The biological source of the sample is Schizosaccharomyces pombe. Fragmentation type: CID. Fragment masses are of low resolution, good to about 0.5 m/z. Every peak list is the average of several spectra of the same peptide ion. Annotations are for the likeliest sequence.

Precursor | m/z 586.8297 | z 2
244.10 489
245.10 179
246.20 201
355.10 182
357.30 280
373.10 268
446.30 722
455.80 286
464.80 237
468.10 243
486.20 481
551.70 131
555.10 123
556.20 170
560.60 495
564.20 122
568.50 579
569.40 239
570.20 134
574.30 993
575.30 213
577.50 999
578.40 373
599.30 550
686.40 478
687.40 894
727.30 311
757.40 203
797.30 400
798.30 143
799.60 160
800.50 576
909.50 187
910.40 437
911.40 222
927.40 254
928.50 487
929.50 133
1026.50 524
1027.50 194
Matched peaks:
ion	m/z
y2	246.20
b3-H2O	355.10
b3	373.10
y4	446.30
y8-H2O++	455.80
y8++	464.80
b4-H2O	468.10
b4	486.20
y5	574.30
y5 isotope	575.30
p-H2O++	577.50
b5	599.30
y6	687.40
b6	727.30
b7-NH3	797.30
b7-NH3 isotope	798.30
y7	800.50
b8-H2O	909.50
b8-NH3	910.40
b8-NH3 isotope	911.40
b8	927.40
y8	928.50
y8 isotope	929.50
b9	1026.50
b9 isotope	1027.50
Leading candidate: DEQLLQSIVK
Reliability: 99%
Elemental formula: C51H89N13O18; Calculated monoisotopic mass: 1171.6449 Da; Protein's organism: Schizosaccharomyces pombe